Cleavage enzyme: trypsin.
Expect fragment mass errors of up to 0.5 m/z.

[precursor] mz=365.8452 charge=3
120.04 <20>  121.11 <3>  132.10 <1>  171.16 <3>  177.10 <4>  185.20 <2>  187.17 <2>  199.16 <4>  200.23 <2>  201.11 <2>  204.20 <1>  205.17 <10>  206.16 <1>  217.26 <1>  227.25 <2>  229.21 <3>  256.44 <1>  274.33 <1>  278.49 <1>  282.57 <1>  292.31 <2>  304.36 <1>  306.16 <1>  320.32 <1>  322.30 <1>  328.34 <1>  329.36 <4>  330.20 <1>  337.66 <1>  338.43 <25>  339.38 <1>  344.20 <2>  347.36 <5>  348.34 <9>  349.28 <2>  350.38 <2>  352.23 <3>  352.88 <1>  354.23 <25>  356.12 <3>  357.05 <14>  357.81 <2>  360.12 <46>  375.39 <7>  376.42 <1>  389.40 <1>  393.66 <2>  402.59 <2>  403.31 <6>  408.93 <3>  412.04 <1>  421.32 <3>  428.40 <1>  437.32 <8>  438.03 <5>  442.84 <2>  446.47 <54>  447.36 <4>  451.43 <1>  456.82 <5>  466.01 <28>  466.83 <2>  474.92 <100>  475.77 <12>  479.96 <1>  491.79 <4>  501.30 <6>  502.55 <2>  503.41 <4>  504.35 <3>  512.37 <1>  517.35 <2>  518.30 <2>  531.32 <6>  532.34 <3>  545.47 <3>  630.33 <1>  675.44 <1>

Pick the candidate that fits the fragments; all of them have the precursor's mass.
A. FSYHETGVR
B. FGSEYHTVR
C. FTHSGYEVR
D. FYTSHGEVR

B, sequence FGSEYHTVR.

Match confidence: firm, 99%
Peaks accounted for: y5++ at 338.43, y7++ at 446.47, y8++ at 474.92, b2 at 205.17, b4 at 421.32, y8-H2O++ at 466.01, a2 at 177.10, precursor-H2O+++ at 360.12, imm(F) at 120.04